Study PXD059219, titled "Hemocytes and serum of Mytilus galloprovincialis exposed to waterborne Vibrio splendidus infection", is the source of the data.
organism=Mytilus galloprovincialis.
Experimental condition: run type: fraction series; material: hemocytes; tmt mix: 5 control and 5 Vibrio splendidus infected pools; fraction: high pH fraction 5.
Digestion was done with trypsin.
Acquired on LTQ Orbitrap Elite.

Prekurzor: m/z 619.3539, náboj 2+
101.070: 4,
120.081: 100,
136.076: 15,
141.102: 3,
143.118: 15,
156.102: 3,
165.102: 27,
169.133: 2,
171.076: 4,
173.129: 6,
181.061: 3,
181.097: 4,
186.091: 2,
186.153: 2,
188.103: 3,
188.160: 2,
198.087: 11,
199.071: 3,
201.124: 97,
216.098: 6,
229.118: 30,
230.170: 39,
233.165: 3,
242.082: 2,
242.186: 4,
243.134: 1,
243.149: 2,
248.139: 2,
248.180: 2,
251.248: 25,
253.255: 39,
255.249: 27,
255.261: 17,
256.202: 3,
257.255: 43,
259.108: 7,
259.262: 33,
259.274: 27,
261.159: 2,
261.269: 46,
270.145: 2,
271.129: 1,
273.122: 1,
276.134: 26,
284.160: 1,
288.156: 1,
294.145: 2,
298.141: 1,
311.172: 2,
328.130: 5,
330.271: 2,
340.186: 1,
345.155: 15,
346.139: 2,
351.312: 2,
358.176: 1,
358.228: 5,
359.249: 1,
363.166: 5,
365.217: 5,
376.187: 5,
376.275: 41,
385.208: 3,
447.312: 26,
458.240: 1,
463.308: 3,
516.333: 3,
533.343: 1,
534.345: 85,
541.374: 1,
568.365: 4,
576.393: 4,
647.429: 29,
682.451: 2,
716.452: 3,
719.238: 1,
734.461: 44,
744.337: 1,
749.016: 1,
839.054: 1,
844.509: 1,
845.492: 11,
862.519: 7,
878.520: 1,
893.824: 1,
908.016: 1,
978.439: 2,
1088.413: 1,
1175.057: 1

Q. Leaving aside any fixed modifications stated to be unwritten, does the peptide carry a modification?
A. Yes. What should be reported: a TMT 6/10/11-plex tag on K9.

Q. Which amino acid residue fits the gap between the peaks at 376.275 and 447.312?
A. The spacing comes out at 71.037. That corresponds to alanine (A), residue mass 71.037.

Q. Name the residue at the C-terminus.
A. Lysine, written K.

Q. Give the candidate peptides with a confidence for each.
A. DIFQSISAK(+229.16) [99%]

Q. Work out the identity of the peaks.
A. 120.081 imm(F), 201.124 a2, 534.345 y3, 734.461 y5, 376.275 y1, 230.170 intact tag, 229.118 b2, 647.429 y4, 447.312 y2, 276.134 internal-FQ, 345.155 internal-FQS-H2O, 845.492 y6-NH3, 198.087 internal-QS-H2O, 862.519 y6, 216.098 internal-QS, 363.166 internal-FQS, 376.187 b3, 101.070 imm(Q), 188.103 internal-QS-CO, 516.333 y3-H2O, 716.452 y5-H2O, 233.165 internal-IF-CO, 248.139 internal-FQ-CO, 270.145 internal-SIS-H2O, 261.159 internal-IF, 288.156 internal-SIS, 358.176 b3-H2O, 359.249 y1-NH3, 844.509 y6-H2O